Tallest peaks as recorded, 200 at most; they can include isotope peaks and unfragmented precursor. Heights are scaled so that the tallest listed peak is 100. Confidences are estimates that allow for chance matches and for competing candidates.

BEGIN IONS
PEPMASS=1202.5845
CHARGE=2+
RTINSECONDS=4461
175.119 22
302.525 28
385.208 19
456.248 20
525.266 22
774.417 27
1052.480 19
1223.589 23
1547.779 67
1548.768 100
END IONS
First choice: AELAAASAGDPDLAVYDGEVTAAAR (90%)
Formula: C102H162N28O39; Error: -0.4 ppm; Explained intensity: 50%; Bond coverage: 6 of 24; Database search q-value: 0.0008; Observed mass: 2403.154 Da; Order not fixed by the main ion series: A1-A4, A6-D10, P11-V15, Y16-D17, G18-A24
Assigned peaks:
ion	m/z
y1	175.119
b4	385.208
b5	456.248
y8	774.417
y10	1052.480
y15	1547.779

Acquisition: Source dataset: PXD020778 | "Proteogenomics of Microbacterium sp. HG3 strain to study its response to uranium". Source species: Microbacterium sp. The sample: strain: HG3. The sample was digested using trypsin. What were the spectra measured on? Q Exactive HF.